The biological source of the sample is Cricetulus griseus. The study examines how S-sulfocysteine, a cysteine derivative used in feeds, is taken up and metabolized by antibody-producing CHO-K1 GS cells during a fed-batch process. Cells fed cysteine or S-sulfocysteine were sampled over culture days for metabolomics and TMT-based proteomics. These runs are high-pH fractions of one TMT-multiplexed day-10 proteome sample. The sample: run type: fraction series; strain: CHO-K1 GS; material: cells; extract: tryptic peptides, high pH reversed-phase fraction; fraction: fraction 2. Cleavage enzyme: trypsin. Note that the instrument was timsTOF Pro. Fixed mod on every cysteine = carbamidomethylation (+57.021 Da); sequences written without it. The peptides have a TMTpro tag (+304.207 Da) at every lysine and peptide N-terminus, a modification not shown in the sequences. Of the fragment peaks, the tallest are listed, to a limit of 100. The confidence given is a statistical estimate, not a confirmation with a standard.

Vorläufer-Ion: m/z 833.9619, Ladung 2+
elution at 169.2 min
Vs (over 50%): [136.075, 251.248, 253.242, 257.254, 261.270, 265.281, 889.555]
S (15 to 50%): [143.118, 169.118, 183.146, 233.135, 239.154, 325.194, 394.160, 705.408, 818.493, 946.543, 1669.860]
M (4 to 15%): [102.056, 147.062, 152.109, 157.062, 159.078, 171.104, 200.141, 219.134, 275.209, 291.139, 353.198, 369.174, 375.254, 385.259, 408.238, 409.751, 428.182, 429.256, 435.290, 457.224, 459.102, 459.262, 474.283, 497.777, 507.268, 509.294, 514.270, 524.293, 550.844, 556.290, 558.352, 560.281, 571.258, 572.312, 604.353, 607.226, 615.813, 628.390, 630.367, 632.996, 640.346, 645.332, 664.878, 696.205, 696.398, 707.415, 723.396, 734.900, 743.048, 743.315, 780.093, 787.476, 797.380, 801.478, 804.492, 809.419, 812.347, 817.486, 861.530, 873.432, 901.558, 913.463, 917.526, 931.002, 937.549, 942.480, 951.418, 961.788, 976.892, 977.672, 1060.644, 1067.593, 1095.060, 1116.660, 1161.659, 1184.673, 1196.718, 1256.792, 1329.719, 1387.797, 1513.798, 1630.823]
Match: ALSEIAGLTLPYD, probability 0.25
Peak labels: 136.075 imm. Y; 705.408 b4; 394.160 y3; 818.493 b5; 946.543 b7; 558.352 b3-H2O; 102.056 imm. E